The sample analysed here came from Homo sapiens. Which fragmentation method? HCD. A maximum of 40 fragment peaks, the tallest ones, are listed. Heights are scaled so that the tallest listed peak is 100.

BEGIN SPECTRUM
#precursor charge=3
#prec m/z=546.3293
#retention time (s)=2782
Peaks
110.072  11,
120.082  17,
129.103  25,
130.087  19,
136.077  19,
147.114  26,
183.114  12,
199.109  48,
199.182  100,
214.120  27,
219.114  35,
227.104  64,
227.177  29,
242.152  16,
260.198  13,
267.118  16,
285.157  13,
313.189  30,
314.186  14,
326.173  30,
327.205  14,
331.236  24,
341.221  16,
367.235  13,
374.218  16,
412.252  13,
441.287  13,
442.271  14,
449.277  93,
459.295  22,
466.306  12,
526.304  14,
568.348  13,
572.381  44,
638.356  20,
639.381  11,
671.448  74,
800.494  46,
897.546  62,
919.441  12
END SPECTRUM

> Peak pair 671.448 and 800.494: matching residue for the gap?
Peak-to-peak difference 129.046; matches glutamate (E), residue mass 129.043.

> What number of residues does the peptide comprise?
The peptide has 17 residues.

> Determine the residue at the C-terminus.
Lysine, i.e. K.

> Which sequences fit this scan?
LLGGVAGATPEVLQALK (prob. 99%)

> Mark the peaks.
199.182: a2; 449.277: y8^2; 671.448: y6; 227.104: internal PE; 897.546: y8; 199.109: internal TP; 800.494: y7; 572.381: y5; 313.189: internal LQA; 326.173: internal PEV; 227.177: b2; 214.120: internal GGV; 147.114: y1; 129.103: y1-H2O; 331.236: y3; 459.295: y4; 638.356: internal PEVLQA; 130.087: y1-NH3; 341.221: b4; 242.152: internal LQ; 442.271: y4-NH3; 327.205: internal LGGV; 441.287: y4-H2O; 568.348: b7; 260.198: y2; 285.157: internal GGVA; 639.381: b8

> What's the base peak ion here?
The identity of the m/z 199.182 peak is a2: the first 2 residues (LL), charge 1+, minus CO.

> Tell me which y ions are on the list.
y1, y2, y3, y4, y5, y6, y7 and y8.

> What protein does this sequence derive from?
Arylsulfatase A (ARSA, P15289), residues 441 to 457.